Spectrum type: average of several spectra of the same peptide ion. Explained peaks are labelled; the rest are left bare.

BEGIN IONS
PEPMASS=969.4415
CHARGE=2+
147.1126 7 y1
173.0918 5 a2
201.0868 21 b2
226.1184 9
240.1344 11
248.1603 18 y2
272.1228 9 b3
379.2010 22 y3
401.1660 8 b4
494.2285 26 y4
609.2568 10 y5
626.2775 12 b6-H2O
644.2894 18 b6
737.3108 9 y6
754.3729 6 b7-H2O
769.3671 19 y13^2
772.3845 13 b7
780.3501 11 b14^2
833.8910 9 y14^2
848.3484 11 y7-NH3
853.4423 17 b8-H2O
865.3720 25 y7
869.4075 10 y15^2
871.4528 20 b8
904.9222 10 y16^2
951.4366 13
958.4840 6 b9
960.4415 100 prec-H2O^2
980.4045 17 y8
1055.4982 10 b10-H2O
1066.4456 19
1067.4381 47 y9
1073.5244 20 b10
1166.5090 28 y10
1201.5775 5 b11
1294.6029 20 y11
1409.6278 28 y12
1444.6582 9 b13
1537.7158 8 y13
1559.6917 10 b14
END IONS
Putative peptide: EAAEKDKVSN[+0.9840]QQDDMTK
P(correct): 0.99
PTMs: deamidation on N10
Monoisotopic mass: 1936.8684 Da
Cleavages seen: 16 of 16
Source protein: Translation initiation factor IF-2 (infB, P0A705)
Residues: 151-167
Order not fixed by the main ion series: none

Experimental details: organism=Escherichia coli. Fragmentation used: HCD.